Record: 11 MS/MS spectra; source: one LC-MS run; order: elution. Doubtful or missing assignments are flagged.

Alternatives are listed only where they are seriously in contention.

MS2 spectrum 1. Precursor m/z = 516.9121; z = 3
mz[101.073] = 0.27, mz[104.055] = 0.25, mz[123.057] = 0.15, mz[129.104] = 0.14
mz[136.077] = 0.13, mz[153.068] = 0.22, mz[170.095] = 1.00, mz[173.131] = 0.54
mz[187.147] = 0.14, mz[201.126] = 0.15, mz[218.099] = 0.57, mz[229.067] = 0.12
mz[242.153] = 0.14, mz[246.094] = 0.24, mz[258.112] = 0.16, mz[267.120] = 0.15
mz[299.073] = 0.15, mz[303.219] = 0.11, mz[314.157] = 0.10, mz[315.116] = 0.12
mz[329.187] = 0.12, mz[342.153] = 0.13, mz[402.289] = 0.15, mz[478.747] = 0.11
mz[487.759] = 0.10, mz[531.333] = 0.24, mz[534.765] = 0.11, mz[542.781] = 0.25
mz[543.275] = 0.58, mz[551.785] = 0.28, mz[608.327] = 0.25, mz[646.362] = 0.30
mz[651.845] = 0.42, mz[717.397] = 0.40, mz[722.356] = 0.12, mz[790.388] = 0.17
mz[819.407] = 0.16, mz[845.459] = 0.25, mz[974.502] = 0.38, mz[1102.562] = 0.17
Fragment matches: 303.219: y2 +RK; 267.120: a2; 104.055: imm. M; 136.077: imm. Y
Top candidate: MYSDQYEESIRK - uncertain, 60%
Measured neutral mass: 1547.714 Da

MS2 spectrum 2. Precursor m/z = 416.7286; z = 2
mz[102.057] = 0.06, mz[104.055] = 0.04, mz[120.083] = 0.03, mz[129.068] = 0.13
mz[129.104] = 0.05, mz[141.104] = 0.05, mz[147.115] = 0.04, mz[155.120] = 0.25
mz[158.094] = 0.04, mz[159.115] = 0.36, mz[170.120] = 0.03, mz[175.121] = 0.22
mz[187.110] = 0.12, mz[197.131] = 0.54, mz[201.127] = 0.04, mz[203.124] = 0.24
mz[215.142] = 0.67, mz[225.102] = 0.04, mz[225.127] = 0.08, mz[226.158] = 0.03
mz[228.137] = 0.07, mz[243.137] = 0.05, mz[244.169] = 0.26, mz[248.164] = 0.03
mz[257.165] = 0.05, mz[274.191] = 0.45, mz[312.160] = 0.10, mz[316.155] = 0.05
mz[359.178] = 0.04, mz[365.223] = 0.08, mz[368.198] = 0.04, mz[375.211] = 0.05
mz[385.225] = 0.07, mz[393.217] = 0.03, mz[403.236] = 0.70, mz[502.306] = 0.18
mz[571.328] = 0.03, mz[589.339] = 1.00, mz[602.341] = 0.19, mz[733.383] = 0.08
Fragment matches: 147.115: y1 +K; 244.169: y2 +P; 375.211: y3 +M; 602.341: y6 +GAV; 733.383: y7 +M; 359.178: b4; 129.104: y1-18; 226.158: y2-18; 203.124: a2; 104.055: imm. M
Top candidate: VMGAVMPK - probable, 90%
Mods: none
Formula: C36H65N9O9S2
Measured neutral mass: 831.443 Da
Residues the ladder does not order: G3-A4

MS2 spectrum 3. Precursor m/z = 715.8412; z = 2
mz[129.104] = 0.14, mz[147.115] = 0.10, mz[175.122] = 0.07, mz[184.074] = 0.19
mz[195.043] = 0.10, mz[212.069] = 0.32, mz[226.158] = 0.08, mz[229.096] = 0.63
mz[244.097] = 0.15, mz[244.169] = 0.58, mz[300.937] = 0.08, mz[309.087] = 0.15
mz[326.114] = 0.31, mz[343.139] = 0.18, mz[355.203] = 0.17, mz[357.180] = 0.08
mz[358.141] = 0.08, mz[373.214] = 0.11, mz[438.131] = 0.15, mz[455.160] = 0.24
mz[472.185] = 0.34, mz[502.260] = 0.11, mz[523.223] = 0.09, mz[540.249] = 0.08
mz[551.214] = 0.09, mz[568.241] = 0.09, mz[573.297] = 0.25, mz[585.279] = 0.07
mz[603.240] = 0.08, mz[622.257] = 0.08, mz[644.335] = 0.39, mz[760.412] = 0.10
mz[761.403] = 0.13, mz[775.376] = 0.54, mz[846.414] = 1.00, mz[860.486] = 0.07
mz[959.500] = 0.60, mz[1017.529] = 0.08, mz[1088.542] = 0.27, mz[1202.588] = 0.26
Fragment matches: 147.115: y1 +K; 244.169: y2 +P; 373.214: y3 +E; 502.260: y4 +E; 573.297: y5 +A; 644.335: y6 +A; 775.376: y7 +M; 846.414: y8 +A; 959.500: y9 +L; 1088.542: y10 +E; 1202.588: y11 +N; 229.096: b2 +NN; 343.139: b3 +N; 472.185: b4 +E; 129.104: y1-18; 226.158: y2-18; 355.203: y3-18; 212.069: b2-17; 326.114: b3-17; 455.160: b4-17; 568.241: b5-17; 244.097: internal NE; 357.180: internal NEL; 358.141: internal NNE
Top candidate: NNNELAMAAEEPK - secure, 99%
Mods: none
Formula: C58H95N17O23S
Measured neutral mass: 1429.668 Da
Residues the ladder does not order: none

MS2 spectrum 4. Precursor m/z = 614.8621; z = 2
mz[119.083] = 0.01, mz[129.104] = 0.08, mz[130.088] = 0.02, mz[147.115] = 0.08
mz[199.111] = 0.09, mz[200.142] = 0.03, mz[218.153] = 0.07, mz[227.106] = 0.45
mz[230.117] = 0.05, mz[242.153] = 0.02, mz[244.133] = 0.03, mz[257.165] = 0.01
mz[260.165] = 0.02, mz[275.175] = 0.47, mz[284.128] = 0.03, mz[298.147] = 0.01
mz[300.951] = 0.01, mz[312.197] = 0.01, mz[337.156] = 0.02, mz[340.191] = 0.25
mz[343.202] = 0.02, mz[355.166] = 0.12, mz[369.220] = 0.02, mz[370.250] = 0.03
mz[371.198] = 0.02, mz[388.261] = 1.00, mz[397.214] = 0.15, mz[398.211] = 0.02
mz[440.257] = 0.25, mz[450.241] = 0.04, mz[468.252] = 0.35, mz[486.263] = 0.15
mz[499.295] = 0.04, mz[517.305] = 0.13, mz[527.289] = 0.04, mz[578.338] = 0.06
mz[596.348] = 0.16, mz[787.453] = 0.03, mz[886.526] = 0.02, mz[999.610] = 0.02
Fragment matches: 787.453: y7; 886.526: y8 +V; 999.610: y9 +L; 230.117: b2 +TQ; 343.202: b3 +L; 257.165: y2-17
Top candidate: TQLVAQNISVR - uncertain, 60%
Measured neutral mass: 1227.710 Da

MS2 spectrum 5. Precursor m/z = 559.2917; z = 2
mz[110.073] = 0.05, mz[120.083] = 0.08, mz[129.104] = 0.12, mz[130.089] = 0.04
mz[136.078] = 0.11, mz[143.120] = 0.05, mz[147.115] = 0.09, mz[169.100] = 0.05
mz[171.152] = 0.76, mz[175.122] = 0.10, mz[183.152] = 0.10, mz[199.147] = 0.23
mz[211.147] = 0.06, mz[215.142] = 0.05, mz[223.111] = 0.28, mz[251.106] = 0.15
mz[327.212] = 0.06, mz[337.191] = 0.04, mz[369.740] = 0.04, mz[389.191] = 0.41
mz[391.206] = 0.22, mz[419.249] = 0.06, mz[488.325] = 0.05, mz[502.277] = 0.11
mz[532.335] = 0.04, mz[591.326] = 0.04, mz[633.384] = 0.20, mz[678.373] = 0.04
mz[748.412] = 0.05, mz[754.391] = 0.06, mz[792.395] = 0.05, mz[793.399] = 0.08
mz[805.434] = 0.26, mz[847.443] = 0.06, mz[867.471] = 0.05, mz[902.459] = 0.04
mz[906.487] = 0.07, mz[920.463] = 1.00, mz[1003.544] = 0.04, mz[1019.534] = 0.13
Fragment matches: 147.115: y1 +K; 391.206: y3 +PM[Oxidation]; 591.326: y5 +SI; 754.391: y6 +Y; 867.471: y7 +L; 251.106: b2 +SY; 129.104: y1-18; 130.089: y1-17; 223.111: a2; 136.078: imm. Y
Top candidate: SYLYSIPM[Oxidation]K - secure, 99%
Mods: oxidation on M8
Formula: C52H80N10O15S
Measured neutral mass: 1116.569 Da
Residues the ladder does not order: S1-Y2, S5-I6, P7-M8

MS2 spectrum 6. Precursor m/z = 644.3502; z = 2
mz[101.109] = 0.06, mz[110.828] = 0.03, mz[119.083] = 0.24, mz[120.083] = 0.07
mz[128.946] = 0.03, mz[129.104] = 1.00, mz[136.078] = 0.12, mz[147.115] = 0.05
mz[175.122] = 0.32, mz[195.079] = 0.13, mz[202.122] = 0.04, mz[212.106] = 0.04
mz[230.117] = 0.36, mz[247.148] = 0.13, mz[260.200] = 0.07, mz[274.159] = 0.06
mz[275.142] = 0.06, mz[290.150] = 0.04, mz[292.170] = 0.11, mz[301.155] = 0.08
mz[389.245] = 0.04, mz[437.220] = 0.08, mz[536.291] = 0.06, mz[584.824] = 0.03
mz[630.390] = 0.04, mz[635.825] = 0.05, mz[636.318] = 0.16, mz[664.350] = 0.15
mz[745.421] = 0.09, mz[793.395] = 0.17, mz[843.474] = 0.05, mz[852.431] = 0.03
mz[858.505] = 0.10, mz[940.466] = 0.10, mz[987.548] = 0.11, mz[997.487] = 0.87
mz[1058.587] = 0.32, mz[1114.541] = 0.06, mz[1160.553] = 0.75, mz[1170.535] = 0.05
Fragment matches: 147.115: y1 +K; 260.200: y2 +L; 389.245: y3 +E; 630.390: y5 +QL; 745.421: y6 +D; 858.505: y7 +L; 987.548: y8 +E; 1058.587: y9 +A; 230.117: b2 +TQ; 301.155: b3 +A; 129.104: y1-18; 584.824: y10-18(2+); 212.106: b2-18; 202.122: a2; 101.109: imm. K
Top candidate: TQAELDQLELK - secure, 99%
Mods: none
Formula: C55H94N14O21
Measured neutral mass: 1286.686 Da
Residues the ladder does not order: T1-Q2, Q7-L8
Probable second peptide in the scan: KYGFEQVFDR (2+), giving 175.122: y1; 290.150: y2; 292.170: b2; 437.220: y3; 536.291: y4; 664.350: y5; 793.395: y6; 852.431: b7; 940.466: y7; 997.487: y8; 1114.541: b9; 1160.553: y9

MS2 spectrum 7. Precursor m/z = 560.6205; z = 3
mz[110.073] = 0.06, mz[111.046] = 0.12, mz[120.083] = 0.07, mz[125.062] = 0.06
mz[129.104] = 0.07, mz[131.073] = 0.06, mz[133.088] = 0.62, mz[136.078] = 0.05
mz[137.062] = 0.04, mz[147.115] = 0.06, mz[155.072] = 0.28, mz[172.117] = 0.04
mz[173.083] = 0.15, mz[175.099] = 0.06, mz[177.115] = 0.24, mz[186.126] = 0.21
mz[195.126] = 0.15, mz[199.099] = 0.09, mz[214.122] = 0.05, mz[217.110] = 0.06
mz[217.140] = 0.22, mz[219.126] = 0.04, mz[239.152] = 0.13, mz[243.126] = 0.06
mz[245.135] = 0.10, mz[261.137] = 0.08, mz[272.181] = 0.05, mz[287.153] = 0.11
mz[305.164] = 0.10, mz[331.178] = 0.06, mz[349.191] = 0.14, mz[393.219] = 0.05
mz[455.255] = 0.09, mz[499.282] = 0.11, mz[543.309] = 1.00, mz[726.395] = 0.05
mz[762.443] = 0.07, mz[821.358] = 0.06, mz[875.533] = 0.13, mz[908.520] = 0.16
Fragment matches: 147.115: y1 +K; 726.395: y6; 110.073: imm. H; 120.083: imm. F
Top candidate: QM[Oxidation]NTLNHVLMFTSK - outside chance, 35%; alternatively QMNTLNHVLM[Oxidation]FTSK - outside chance, 25%
Same sequence; the site is what is uncertain.
Measured neutral mass: 1678.840 Da

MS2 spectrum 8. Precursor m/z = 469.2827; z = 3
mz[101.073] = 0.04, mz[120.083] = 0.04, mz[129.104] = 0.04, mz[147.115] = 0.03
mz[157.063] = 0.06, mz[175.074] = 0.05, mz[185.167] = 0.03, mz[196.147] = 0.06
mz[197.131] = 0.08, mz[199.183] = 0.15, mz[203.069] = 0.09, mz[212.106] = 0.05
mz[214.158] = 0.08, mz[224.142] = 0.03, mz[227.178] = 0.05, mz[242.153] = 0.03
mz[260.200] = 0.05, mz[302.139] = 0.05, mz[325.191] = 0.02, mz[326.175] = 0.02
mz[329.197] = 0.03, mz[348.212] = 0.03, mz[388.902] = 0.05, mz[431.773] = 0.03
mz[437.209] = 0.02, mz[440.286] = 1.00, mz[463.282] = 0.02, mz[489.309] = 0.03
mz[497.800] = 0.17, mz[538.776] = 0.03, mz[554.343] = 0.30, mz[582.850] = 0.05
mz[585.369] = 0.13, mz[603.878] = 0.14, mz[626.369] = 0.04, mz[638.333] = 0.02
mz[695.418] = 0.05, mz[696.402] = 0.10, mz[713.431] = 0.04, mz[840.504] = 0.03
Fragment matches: 147.115: y1 +K; 489.309: y4 +LQT; 626.369: y5 +H; 840.504: y7 +TI; 582.850: y10(2+) +PNL; 388.902: y10(3+); 242.153: b2 +QL; 129.104: y1-18; 224.142: b2-18; 101.073: a1; 214.158: a2; 463.282: prec-18(3+)
Top candidate: QLPNLTIHLQTK - probable, 90%
Mods: none
Formula: C63H108N18O18
Measured neutral mass: 1404.826 Da
Residues the ladder does not order: Q1-L2, P3-L5, T6-I7, L9-T11

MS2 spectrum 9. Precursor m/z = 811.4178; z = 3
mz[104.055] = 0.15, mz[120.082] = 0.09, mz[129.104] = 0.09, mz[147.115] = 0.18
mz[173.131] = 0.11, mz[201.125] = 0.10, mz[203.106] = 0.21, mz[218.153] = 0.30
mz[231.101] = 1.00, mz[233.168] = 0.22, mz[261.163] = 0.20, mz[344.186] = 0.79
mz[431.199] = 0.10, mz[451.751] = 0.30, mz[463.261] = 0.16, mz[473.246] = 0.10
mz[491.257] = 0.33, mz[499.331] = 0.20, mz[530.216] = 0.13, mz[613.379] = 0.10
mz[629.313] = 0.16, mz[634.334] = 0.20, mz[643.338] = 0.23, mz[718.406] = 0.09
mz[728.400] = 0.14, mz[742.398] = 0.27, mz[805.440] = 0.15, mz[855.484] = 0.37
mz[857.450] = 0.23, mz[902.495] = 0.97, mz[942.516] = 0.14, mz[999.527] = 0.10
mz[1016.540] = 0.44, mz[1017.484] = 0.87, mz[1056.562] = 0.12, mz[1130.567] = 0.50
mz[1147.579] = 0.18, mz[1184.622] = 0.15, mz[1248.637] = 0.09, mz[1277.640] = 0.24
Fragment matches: 147.115: y1 +K; 718.406: y6; 805.440: y7 +S; 902.495: y8 +P; 451.751: y8(2+); 1016.540: y9 +N; 1147.579: y10 +M; 1248.637: y11 +T; 201.125: b2 +SL; 629.313: b6; 742.398: b7 +I; 855.484: b8 +I; 942.516: b9 +S; 1056.562: b11 +GG; 1184.622: b12 +Q; 643.338: b13(2+) +T; 129.104: y1-18; 634.334: b13-18(2+); 173.131: a2; 530.216: internal PSTED; 104.055: imm. M
Top candidate: SLGAHYIISGGQTMNPSTEDILK - secure, 99%
Mods: none
Formula: C105H170N28O36S
Measured neutral mass: 2431.232 Da
Residues the ladder does not order: S1-L2, G3-Y6, T18-L22
Probable second peptide in the scan: TELFIC[Carbamidomethyl]EDNPAIAK (2+), giving 218.153: y2; 231.101: b2; 344.186: b3; 491.257: b4; 499.331: y5; 613.379: y6; 728.400: y7; 857.450: y8; 1017.484: y9; 1130.567: y10; 1277.640: y11

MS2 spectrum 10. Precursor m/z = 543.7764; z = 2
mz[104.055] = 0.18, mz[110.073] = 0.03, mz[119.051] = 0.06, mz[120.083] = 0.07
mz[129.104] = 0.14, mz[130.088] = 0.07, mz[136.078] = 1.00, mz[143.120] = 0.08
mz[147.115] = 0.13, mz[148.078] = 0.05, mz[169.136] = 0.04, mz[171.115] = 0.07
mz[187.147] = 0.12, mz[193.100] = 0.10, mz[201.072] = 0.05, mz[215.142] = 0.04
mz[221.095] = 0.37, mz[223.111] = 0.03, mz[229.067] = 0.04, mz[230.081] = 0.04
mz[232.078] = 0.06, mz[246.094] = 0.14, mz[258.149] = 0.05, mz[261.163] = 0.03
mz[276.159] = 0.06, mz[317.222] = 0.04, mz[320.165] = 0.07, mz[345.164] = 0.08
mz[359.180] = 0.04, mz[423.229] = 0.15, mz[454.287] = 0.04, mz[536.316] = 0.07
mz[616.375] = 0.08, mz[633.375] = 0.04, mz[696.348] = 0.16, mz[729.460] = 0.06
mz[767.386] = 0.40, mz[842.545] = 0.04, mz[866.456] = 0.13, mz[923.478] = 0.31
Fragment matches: 147.115: y1 +K; 276.159: y2 +E; 423.229: y3 +F; 536.316: y4 +L; 696.348: y5 +C[Carbamidomethyl]; 767.386: y6 +A; 866.456: y7 +V; 923.478: y8 +G; 221.095: b2 +YG; 320.165: b3 +V; 129.104: y1-18; 130.088: y1-17; 258.149: y2-18; 193.100: a2; 143.120: internal VA-28; 171.115: internal VA; 232.078: internal AC[Carbamidomethyl]; 261.163: internal LF; 345.164: internal AC[Carbamidomethyl]L; 120.083: imm. F; 136.078: imm. Y
Top candidate: YGVAC[Carbamidomethyl]LFEK - secure, 99%
Mods: carbamidomethylation on C5
Formula: C50H75N11O14S
Measured neutral mass: 1085.538 Da
Residues the ladder does not order: none
Probable second peptide in the scan: MNLLVEAAVK (2+), giving 246.094: b2; 317.222: y3; 359.180: b3; 616.375: y6; 729.460: y7; 842.545: y8

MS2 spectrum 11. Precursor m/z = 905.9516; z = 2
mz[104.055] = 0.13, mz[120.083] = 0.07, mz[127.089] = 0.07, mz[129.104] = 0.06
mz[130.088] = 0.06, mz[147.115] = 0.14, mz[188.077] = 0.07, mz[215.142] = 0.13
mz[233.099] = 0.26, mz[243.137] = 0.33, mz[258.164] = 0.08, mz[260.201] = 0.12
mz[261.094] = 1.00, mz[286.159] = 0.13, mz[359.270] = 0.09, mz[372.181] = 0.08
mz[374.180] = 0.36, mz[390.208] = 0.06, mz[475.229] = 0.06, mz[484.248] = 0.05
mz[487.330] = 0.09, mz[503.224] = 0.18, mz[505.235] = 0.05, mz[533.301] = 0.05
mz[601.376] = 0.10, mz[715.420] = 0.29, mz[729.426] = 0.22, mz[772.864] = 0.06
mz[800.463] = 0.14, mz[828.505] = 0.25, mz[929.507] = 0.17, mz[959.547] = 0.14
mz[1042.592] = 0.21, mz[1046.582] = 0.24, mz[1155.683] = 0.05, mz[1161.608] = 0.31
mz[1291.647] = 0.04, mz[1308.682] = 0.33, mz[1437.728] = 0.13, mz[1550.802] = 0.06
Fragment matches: 147.115: y1 +K; 260.201: y2 +I; 359.270: y3 +V; 487.330: y5 +GA; 601.376: y6 +N; 715.420: y7 +N; 828.505: y8 +I; 959.547: y9 +M; 1046.582: y10 +S; 1161.608: y11 +D; 1308.682: y12 +F; 1437.728: y13 +E; 1550.802: y14 +L; 261.094: b2 +ME; 374.180: b3 +L; 503.224: b4 +E; 129.104: y1-18; 130.088: y1-17; 1291.647: y12-17; 233.099: a2; 475.229: a4; 215.142: internal EL-28; 243.137: internal EL; 372.181: internal ELE; 390.208: internal LEF; 505.235: internal LEFD; 104.055: imm. M; 120.083: imm. F
Top candidate: MELEFDSMINNGAVIK - secure, 99%
Mods: none
Formula: C78H127N19O26S2
Measured neutral mass: 1809.889 Da
Residues the ladder does not order: M1-E2, G12-A13
Probable second peptide in the scan: VWEDIQKDFENGTIIEAPVTDAVK (3+), giving 286.159: b2; 533.301: y5; 729.426: y7; 800.463: y8; 929.507: y9; 1042.592: y10; 1155.683: y11

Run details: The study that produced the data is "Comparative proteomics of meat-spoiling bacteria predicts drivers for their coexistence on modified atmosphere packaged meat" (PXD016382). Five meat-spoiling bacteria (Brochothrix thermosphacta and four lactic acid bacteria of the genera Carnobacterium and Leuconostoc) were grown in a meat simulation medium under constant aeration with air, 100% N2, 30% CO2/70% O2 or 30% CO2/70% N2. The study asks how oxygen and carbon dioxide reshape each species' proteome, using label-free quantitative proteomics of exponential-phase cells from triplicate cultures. Recorded for this sample: material: bacterial cells; medium: meat simulation medium; time: exponential growth phase. Digestion of the proteins employed trypsin. Note that the data were acquired on Q Exactive HF-X with HCD fragmentation.